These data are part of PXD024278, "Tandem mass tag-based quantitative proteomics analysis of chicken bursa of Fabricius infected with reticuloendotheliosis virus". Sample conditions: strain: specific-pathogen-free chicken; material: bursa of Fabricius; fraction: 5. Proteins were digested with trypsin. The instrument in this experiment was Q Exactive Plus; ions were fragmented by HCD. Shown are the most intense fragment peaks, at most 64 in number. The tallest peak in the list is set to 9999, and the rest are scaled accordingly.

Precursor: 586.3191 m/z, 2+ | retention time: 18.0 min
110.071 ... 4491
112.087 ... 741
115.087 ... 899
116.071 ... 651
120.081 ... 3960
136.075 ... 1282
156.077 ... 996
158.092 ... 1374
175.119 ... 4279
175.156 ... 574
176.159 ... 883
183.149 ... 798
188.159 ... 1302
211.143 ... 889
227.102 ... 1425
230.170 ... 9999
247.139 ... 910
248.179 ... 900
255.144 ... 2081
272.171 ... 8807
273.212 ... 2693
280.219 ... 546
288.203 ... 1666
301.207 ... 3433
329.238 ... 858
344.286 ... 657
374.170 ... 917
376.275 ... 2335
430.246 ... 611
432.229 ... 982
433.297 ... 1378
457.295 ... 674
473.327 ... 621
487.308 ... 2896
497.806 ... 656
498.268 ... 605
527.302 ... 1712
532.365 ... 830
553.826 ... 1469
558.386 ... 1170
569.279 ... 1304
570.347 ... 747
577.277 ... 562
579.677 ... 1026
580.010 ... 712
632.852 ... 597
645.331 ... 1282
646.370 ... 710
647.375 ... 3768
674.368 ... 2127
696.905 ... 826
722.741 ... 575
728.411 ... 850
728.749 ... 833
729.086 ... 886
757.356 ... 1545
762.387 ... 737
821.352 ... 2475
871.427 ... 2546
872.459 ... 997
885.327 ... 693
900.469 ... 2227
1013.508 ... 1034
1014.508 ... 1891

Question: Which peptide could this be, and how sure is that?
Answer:
  [TMT6plex]-APEFPEPR, probability 0.95

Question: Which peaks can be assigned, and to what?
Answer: 175.12 [y1 +R]; 272.17 [y2 +P]; 498.27 [y4 +PE]; 645.33 [y5 +F]; 871.43 [y7 +PE]; 301.21 [b1 +[TMT6plex]-A]; 527.30 [b3 +PE]; 674.37 [b4 +F]; 900.47 [b6 +PE]; 158.09 [y1-NH3]; 255.14 [y2-NH3]; 757.36 [y6-NH3]; 273.21 [a1]; 374.17 [int. PEF]; 112.09 [immonium R-NH3]; 120.08 [immonium F]; 230.17 [whole tag]

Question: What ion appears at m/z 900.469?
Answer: The peak at m/z 900.469 is b6: the first 6 residues (APEFPE), charge 1+.